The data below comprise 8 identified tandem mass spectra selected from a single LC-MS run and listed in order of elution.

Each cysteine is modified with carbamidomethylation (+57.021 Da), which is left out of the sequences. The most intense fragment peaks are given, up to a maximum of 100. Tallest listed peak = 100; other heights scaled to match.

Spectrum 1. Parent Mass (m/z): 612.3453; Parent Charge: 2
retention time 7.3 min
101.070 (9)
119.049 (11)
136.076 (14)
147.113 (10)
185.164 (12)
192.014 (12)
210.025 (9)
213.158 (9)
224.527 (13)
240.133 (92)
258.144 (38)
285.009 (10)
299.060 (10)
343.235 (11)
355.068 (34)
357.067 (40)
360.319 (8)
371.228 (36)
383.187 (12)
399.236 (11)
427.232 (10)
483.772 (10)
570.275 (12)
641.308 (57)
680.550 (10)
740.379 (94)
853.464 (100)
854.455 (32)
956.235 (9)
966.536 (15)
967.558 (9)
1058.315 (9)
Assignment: GTVIIVANHGSR
Reliability: 90%
Intensity explained: 65%; Source protein: UTP--glucose-1-phosphate uridylyltransferase 2 (ugpB, Q54YZ0); Species: Dictyostelium discoideum
Peak labels: 853.464: y8, 740.379: y7, 240.133: b3-H2O, 641.308: y6, 258.144: b3, 371.228: b4, 966.536: y9, 570.275: y5, 185.164: internal-VI-CO, 343.235: a4, 427.232: y8++, 483.772: y9++, 213.158: internal-VI

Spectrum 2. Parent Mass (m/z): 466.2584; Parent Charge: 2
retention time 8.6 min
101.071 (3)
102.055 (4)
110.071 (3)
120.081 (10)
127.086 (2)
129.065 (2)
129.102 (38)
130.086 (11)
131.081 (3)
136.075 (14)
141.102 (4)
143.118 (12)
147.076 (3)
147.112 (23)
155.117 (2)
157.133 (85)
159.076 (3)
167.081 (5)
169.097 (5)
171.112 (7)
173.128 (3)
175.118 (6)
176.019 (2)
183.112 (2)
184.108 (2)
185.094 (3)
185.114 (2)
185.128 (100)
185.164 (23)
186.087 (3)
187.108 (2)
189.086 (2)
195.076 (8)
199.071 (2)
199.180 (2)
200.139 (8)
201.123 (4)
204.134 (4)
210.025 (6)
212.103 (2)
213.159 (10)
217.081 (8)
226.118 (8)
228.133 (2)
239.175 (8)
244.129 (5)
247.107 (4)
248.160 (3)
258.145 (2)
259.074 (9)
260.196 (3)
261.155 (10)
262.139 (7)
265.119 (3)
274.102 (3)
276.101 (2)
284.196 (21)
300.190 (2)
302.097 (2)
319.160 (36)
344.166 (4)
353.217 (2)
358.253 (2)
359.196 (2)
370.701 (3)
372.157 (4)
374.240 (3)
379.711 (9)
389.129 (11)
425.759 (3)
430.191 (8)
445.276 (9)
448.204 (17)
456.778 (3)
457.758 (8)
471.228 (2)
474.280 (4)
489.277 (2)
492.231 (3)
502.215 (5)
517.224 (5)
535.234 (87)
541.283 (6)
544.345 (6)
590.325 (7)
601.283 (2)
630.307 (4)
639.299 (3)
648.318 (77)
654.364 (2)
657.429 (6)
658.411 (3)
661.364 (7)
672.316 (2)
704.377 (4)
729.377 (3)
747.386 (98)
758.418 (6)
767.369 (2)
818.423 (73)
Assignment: IAVISEGDK
Reliability: 99%
Intensity explained: 73%; Source protein: Cortexillin-1 (ctxA, Q54HG2); Species: Dictyostelium discoideum
Peak labels: 185.128: b2, 747.386: y7, 535.234: y5, 157.133: a2, 648.318: y6, 818.423: y8, 129.102: y1-H2O, 319.160: y3, 185.164: internal-VI-CO, 147.112: y1, 284.196: b3, 448.204: y4, 143.118: internal-AV-CO, 389.129: internal-SEGD, 130.086: y1-NH3, 213.159: internal-VI, 430.191: y4-H2O, 217.081: internal-SE, 171.112: internal-AV, 262.139: y2, 244.129: y2-H2O, 517.224: y5-H2O, 201.123: internal-IS, 102.055: immonium E, 630.307: y6-H2O, 274.102: internal-SEG, 173.128: internal-IS-CO, 729.377: y7-H2O, 183.112: internal-IS-H2O, 199.071: internal-SE-H2O, 189.086: internal-SE-CO, 300.190: internal-VIS, 302.097: internal-EGD

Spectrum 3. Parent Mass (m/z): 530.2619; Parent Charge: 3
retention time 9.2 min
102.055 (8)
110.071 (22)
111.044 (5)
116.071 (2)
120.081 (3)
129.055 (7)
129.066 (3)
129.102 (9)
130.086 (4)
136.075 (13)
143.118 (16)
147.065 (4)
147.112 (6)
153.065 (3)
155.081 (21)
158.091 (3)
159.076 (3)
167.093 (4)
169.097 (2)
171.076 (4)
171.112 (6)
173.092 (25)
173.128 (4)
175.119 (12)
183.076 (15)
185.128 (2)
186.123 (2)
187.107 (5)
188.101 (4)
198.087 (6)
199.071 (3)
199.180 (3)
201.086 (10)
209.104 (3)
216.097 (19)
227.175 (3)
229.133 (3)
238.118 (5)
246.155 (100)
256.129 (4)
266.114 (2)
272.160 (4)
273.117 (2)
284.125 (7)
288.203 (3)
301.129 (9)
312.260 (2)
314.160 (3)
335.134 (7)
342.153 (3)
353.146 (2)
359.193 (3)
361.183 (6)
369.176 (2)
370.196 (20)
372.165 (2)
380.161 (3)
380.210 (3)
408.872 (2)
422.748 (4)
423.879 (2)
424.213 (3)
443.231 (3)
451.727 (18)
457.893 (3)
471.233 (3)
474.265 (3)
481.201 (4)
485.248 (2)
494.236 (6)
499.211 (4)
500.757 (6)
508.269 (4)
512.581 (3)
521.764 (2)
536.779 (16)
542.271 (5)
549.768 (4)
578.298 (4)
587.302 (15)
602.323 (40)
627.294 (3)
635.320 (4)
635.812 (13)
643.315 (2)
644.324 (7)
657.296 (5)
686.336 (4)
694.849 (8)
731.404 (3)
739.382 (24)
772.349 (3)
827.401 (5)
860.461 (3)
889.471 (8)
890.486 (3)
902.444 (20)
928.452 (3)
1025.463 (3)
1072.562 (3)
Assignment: EATNTGIYHAGIDAR
Reliability: 99%
Intensity explained: 68%; Source protein: Methionine aminopeptidase 2 (metap2, Q55C21); Species: Dictyostelium discoideum
Peak labels: 246.155: y2, 602.323: y6, 173.092: a2, 739.382: y7, 110.071: immonium H, 902.444: y8, 370.196: y7++, 216.097: internal-TN, 451.727: y8++, 143.118: internal-GI-CO, 536.779: y10++, 183.076: b2-H2O, 587.302: y11++, 635.812: y12-NH3++, 136.075: immonium Y, 175.119: y1, 201.086: b2, 301.129: internal-YH, 102.055: a1, 694.849: y13++, 644.324: y12++, 284.125: b3-H2O, 198.087: internal-TN-H2O, 171.112: internal-GI, 361.183: y3, 499.211: b5-H2O, 635.320: y12-H2O++, 578.298: y11-H2O++, 686.336: y13-NH3++, 508.269: y9++, 188.101: internal-TN-CO, 272.160: internal-TGI, 471.233: internal-GIYH, 158.091: y1-NH3, 209.104: internal-HA, 129.066: internal-AG, 474.265: y4, 159.076: internal-TG, 485.248: internal-IYHA, 273.117: internal-NTG, 372.165: internal-YHA

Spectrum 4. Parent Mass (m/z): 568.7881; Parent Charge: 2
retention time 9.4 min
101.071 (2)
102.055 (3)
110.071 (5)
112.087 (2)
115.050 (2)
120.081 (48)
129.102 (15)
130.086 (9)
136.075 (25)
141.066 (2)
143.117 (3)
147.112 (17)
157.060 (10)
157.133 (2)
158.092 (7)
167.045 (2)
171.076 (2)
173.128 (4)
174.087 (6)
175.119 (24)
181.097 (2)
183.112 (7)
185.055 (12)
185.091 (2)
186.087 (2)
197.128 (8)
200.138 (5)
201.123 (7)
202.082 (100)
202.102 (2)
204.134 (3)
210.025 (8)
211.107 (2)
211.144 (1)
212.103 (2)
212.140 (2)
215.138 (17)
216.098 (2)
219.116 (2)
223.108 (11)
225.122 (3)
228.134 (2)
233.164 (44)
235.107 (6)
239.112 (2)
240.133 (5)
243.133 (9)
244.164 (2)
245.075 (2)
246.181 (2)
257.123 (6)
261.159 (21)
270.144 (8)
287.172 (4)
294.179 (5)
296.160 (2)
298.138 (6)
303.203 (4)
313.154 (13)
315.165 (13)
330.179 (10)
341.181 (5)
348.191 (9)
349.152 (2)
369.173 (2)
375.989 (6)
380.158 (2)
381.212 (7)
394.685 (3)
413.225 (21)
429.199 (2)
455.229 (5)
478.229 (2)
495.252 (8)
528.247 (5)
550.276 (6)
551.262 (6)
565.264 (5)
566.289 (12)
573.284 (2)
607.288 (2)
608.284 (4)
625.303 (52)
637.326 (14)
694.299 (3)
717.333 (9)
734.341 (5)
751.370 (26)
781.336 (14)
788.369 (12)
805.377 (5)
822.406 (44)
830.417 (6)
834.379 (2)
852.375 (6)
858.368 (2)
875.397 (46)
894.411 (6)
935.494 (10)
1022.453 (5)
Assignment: SNIANAANSFK
Reliability: 99%
Intensity explained: 43%; Source protein: Probable aconitate hydratase, mitochondrial (aco2, Q54XS2); Species: Dictyostelium discoideum
Peak labels: 202.082: b2, 120.081: immonium F, 822.406: y8, 751.370: y7, 147.112: y1, 129.102: y1-H2O, 637.326: y6, 315.165: b3, 566.289: y5, 185.055: b2-NH3, 935.494: y9, 130.086: y1-NH3, 495.252: y4, 381.212: y3, 158.092: internal-AN-CO, 235.107: internal-SF, 174.087: a2, 257.123: internal-ANA, 298.138: b3-NH3, 200.138: internal-NI-CO, 805.377: y8-NH3, 294.179: y2, 734.341: y7-NH3, 287.172: a3, 369.173: b4-NH3, 228.134: internal-NI, 186.087: internal-AN, 349.152: internal-NSF, 478.229: y4-NH3

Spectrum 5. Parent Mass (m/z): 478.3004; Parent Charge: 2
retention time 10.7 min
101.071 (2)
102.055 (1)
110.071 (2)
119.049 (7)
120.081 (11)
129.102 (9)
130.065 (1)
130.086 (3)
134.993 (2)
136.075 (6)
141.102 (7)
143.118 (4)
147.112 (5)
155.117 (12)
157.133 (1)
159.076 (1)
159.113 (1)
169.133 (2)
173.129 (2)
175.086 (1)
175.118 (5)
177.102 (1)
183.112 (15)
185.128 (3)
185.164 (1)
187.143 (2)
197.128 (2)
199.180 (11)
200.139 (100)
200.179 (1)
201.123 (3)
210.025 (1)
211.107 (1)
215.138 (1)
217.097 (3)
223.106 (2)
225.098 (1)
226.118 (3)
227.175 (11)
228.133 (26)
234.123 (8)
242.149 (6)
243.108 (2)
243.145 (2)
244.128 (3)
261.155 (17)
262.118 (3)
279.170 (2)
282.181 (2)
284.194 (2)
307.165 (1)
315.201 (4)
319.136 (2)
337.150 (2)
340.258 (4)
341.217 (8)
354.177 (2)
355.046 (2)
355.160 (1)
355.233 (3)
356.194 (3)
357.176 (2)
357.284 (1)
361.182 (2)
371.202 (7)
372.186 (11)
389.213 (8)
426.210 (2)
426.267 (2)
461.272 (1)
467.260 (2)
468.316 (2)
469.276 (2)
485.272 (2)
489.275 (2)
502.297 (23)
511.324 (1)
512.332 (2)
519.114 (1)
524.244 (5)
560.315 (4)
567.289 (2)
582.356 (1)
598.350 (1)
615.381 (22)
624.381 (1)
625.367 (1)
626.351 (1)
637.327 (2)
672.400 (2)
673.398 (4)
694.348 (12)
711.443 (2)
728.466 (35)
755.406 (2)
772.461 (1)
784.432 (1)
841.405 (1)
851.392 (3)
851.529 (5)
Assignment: NIIILQNK
Reliability: 99%
Intensity explained: 62%; Source protein: Eukaryotic translation initiation factor 2 subunit 3 (eif2s3, Q54XD8); Species: Dictyostelium discoideum
Peak labels: 200.139: a2, 728.466: y6, 228.133: b2, 502.297: y4, 615.381: y5, 261.155: y2, 227.175: internal-II, 372.186: y3-NH3, 199.180: internal-II-CO, 129.102: y1-H2O, 389.213: y3, 341.217: b3, 371.202: y3-H2O, 242.149: internal-LQ, 147.112: y1, 340.258: internal-III, 355.233: internal-ILQ, 244.128: y2-NH3, 356.194: internal-LQN, 130.086: y1-NH3, 243.108: internal-QN, 101.071: immonium Q, 468.316: internal-IILQ, 485.272: y4-NH3, 711.443: y6-NH3, 243.145: y2-H2O, 469.276: internal-ILQN, 598.350: y5-NH3, 211.107: b2-NH3

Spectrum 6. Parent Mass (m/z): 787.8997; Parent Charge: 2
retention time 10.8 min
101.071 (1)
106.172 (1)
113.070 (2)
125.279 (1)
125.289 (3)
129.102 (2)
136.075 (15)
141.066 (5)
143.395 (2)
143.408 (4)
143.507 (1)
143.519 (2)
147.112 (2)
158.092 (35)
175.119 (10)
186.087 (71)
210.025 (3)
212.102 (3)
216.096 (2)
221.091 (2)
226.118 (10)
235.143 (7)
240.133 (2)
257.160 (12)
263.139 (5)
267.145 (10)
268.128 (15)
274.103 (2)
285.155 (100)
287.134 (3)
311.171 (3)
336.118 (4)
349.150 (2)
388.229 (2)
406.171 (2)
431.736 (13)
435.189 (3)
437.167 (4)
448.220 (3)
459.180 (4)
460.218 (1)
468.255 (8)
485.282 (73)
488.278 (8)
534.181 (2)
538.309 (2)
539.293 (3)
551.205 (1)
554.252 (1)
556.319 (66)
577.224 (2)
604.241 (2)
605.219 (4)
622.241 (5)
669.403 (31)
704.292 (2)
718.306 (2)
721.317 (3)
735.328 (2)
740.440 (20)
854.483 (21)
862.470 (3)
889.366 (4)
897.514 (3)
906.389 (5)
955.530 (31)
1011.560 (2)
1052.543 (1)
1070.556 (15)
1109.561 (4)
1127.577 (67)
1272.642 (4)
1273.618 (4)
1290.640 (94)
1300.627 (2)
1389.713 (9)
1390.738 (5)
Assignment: NAVYGDTNAIAPGGVR
Reliability: 99%
Intensity explained: 89%; Source protein: Serine hydroxymethyltransferase 2 (shmt2, Q54EW1); Species: Dictyostelium discoideum
Peak labels: 285.155: b3, 1290.640: y13, 485.282: y5, 186.087: b2, 1127.577: y12, 556.319: y6, 158.092: a2, 669.403: y7, 955.530: y10, 854.483: y9, 740.440: y8, 136.075: immonium Y, 268.128: b3-NH3, 1070.556: y11, 257.160: a3, 175.119: y1, 267.145: b3-H2O, 226.118: internal-APG, 1389.713: y14, 468.255: y5-NH3, 235.143: internal-VY-CO, 263.139: internal-VY, 906.389: b9, 437.167: internal-YGDT, 1272.642: y13-H2O, 1273.618: y13-NH3, 1109.561: y12-H2O, 336.118: internal-YGD, 889.366: b9-NH3, 539.293: y6-NH3, 448.220: b4, 721.317: b7, 212.102: internal-PGG, 311.171: internal-PGGV, 435.189: internal-VYGD, 287.134: internal-TNA, 388.229: y4, 216.096: internal-TN, 221.091: internal-YG, 274.103: internal-GDT, 704.292: b7-NH3, 1052.543: y11-H2O

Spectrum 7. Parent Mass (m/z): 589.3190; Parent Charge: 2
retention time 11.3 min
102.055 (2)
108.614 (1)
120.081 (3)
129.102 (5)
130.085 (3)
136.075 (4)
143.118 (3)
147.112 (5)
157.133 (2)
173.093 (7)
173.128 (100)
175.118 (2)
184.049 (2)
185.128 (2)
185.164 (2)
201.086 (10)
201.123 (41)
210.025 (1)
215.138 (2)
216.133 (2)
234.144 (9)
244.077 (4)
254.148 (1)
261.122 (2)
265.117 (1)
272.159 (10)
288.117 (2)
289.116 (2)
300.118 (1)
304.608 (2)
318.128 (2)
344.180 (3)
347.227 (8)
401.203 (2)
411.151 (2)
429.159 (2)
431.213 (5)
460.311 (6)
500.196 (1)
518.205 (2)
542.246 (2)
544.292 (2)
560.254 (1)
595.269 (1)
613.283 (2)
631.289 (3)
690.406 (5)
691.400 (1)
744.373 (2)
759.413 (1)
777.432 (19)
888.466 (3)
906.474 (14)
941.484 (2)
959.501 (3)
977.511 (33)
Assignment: SLAESTELLSK
Reliability: 99%
Intensity explained: 84%; Source protein: Type-1 glutamine synthetase 2 (glnA2, P0C7B6); Species: Dictyostelium discoideum
Peak labels: 173.128: a2, 201.123: b2, 977.511: y9, 777.432: y7, 906.474: y8, 272.159: b3, 201.086: internal-AE, 234.144: y2, 347.227: y3, 173.093: internal-AE-CO, 460.311: y4, 690.406: y6, 129.102: y1-H2O, 147.112: y1, 431.213: internal-STEL, 344.180: internal-TEL, 888.466: y8-H2O, 959.501: y9-H2O, 130.085: y1-NH3, 288.117: internal-AES, 318.128: internal-EST, 102.055: immonium E, 185.128: internal-LA, 216.133: y2-H2O, 401.203: b4, 157.133: internal-LA-CO, 254.148: b3-H2O, 300.118: internal-EST-H2O

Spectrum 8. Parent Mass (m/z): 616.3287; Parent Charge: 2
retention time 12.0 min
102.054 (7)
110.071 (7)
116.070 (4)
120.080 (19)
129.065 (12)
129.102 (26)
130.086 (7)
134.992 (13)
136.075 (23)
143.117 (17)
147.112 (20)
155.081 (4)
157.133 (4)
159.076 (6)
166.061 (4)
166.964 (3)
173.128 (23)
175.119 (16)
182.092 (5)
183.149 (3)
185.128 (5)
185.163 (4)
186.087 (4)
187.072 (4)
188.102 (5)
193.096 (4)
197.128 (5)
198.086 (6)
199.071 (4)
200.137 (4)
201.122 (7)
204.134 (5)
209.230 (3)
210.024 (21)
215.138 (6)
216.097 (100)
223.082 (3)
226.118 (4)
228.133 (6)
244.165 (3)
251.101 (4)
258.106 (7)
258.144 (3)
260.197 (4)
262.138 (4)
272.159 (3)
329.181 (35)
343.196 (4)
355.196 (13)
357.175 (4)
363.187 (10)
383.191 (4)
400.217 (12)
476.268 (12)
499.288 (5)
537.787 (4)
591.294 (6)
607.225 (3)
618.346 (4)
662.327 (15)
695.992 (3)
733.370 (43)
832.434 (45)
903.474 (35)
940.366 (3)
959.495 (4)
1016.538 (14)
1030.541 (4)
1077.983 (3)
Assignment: TNLAVAADLTDK
Reliability: 99%
Intensity explained: 60%; Source protein: Uridine 5'-monophosphate synthase (pyr56, P09556); Species: Dictyostelium discoideum
Peak labels: 216.097: b2, 832.434: y8, 733.370: y7, 329.181: b3, 903.474: y9, 129.102: y1-H2O, 147.112: y1, 662.327: y6, 400.217: b4, 476.268: y4, 363.187: y3, 130.086: y1-NH3, 258.106: internal-AAD, 228.133: internal-NL, 198.086: b2-H2O, 215.138: internal-LT, 591.294: y5, 159.076: internal-AD-CO, 188.102: a2, 185.128: internal-LA, 499.288: b5, 197.128: internal-LT-H2O, 357.175: internal-VAAD, 200.137: internal-NL-CO, 157.133: internal-LA-CO, 187.072: internal-AD, 262.138: y2, 199.071: b2-NH3, 383.191: b4-NH3

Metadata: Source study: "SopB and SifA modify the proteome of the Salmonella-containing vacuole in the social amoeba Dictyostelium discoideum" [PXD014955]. The study's record names Dictyostelium discoideum and Salmonella enterica subsp. enterica serovar Typhimurium str. 14028S. The sample: fraction: gel slice 5. Proteins were subjected to digestion with trypsin. These are HCD spectra acquired on Q Exactive.